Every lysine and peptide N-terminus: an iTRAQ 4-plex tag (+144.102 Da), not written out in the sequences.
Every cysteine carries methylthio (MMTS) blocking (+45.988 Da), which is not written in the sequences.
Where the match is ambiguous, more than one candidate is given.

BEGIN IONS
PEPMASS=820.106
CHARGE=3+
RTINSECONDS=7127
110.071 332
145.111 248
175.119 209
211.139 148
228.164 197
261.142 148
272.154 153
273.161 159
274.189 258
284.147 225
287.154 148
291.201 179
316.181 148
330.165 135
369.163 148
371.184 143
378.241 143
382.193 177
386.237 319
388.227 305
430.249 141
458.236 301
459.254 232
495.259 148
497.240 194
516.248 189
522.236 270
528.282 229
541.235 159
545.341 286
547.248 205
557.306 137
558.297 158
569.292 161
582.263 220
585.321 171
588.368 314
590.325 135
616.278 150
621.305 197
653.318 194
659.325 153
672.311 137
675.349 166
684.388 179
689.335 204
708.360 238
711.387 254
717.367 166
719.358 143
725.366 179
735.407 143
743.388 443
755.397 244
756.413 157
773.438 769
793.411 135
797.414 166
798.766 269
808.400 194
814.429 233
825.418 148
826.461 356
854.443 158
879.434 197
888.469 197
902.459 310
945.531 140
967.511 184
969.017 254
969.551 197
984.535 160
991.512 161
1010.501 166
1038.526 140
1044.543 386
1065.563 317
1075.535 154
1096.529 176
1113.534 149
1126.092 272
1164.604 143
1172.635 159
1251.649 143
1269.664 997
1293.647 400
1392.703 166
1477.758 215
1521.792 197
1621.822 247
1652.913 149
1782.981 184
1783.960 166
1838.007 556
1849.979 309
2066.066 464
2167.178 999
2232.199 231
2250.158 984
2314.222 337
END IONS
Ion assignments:
175.119  y1
330.165  int(TEV)
458.236  b3-CH4SO
522.236  b3
545.341  y5
557.306  b4-CH4SO
621.305  b4
756.413  y7-NH3
773.438  y7
814.429  p-NH3+++
888.469  y8
902.459  b7-H2O
969.551  y9-H2O
1172.635  y11
1251.649  y12-H2O
1269.664  y12
1838.007  y17
1849.979  b16-CH4SO
2167.178  y20
ID: M[Oxidation]TEVGELLRPQGVDVEVISAR (90%)
PTMs: oxidation on M1; Calculated mass: 2457.3019 Da; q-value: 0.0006; Stretches of unproven order: T2-E3, G5-R9, Q11-V13, V15-E16, V17-A20

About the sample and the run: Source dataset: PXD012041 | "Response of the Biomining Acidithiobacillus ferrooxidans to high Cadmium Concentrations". The sample is from Acidithiobacillus ferrooxidans ATCC 53993. Sample details: strain: ATCC 53993; material: cells; itraq mix: control (114), adapted to 100 mM CdSO4 (115), 60 min shock in 75 mM CdSO4 (116). The proteins were cleaved with trypsin. The experiment used TripleTOF 5600 as its mass spectrometer.